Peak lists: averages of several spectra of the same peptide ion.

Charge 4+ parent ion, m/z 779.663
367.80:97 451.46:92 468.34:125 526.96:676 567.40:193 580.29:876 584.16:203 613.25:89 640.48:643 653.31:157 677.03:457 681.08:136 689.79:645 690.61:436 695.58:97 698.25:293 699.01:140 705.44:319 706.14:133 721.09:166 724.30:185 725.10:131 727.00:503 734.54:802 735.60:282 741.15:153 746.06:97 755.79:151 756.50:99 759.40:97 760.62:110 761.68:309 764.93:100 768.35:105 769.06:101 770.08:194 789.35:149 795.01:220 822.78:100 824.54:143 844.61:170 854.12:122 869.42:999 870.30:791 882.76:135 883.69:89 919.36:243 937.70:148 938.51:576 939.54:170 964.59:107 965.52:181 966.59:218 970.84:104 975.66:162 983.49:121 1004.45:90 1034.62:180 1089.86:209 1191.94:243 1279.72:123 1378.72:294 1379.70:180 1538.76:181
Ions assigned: 451.46 [y1 +K[iTRAQ8plex]]; 734.54 [y4 +PGE]; 367.80 [y4++]; 677.03 [y6++ +WK[iTRAQ8plex]]; 705.44 [y7++ +G]; 741.15 [y8++ +A]; 526.96 [y9+++ +P]; 869.42 [y10++ +C[Carbamidomethyl]]; 919.36 [y11++ +V]; 613.25 [y11+++]; 983.49 [y12++ +E]; 1089.86 [y14++ +PD]; 727.00 [y14+++]; 764.93 [y15+++ +N]; 468.34 [b1 +[iTRAQ8plex]-Y]; 567.40 [b2 +V]; 695.58 [b3 +Q]; 824.54 [b4 +E]; 938.51 [b5 +N]; 1279.72 [b8 +PDE]; 640.48 [b8++]; 1378.72 [b9 +V]; 689.79 [b9++]; 1538.76 [b10 +C[Carbamidomethyl]]; 770.08 [b10++]; 854.12 [b12++ +PA]; 882.76 [b13++ +G]; 975.66 [b14++ +W]; 1191.94 [b15++ +K[iTRAQ8plex]]; 681.08 [b9-H2O++]; 966.59 [b14-H2O++]; 580.29 [y2 or y10+++]; 735.60 [y4 isotope]; 939.54 [b5 isotope]; 1379.70 [b9 isotope]
ID: [iTRAQ8plex]-YVQENPDEVC[Carbamidomethyl]PAGWK[iTRAQ8plex]PGEK[iTRAQ8plex]
Posterior probability: 0.99
Modified residues: an iTRAQ 8-plex tag on the N-terminus, carbamidomethylation on C10, an iTRAQ 8-plex tag on K15 and an iTRAQ 8-plex tag on K19
Cleavages seen: 15 of 18
Protein match: 2-Cys peroxiredoxin BAS1-like, chloroplastic (At5g06290, Q9C5R8)
Protein positions: 239-257

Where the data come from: Species sampled: Arabidopsis thaliana. Peptide fragmentation: CID. Fragments were measured at unit resolution, so match them within 0.5 m/z.